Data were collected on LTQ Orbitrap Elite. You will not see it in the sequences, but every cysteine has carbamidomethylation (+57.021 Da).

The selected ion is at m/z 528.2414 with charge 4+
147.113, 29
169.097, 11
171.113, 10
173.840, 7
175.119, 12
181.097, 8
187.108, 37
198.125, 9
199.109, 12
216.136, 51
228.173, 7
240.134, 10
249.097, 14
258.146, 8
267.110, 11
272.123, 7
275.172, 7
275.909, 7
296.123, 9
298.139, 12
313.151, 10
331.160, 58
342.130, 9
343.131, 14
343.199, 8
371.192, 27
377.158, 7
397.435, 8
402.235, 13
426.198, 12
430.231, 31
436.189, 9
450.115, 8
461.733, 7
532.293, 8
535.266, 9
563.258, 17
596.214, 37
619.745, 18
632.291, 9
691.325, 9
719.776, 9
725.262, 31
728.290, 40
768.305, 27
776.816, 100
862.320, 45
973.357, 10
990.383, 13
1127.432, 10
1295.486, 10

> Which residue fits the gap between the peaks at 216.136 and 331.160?
Observed difference: 115.024. Matching residue: aspartate (D). Residue mass: 115.027.

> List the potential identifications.
  SKDVKPAEQHQHECCQ(+0.98)K: 99%

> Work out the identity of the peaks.
147.11	y1+
169.10	int PA
198.13	b2-H2O+
199.11	b2-NH3+
216.14	b2+
228.17	int VK
249.10	int HE-H2O
258.15	y2-H2O+
267.11	int HE
298.14	int PAE
313.15	b3-H2O+
331.16	b3+
343.20	int KDV
402.24	a4+
426.20	int PAEQ
430.23	b4+
436.19	y3+
450.12	int ECC
563.26	int PAEQH
596.21	y4+
619.75	y9-NH3++
632.29	y15+++
691.33	int PAEQHQ
719.78	y11-NH3++
725.26	y5+
728.29	y11++
768.31	y12-NH3++
776.82	y12++
862.32	y6+
973.36	y7-NH3+
990.38	y7+
1127.43	y8+

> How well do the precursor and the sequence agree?
Using the theoretical m/z of 528.2415, one obtains an error of -0.1 ppm.

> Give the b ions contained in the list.
b2, b3 and b4.

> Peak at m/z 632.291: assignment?
The peak at m/z 632.291 is the ion y15+++, which here means the last 15 residues (DVKPAEQHQHECCQK), charge 3+.

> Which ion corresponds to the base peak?
m/z 776.816 is due to y12++, that is, the last 12 residues (PAEQHQHECCQK), charge 2+.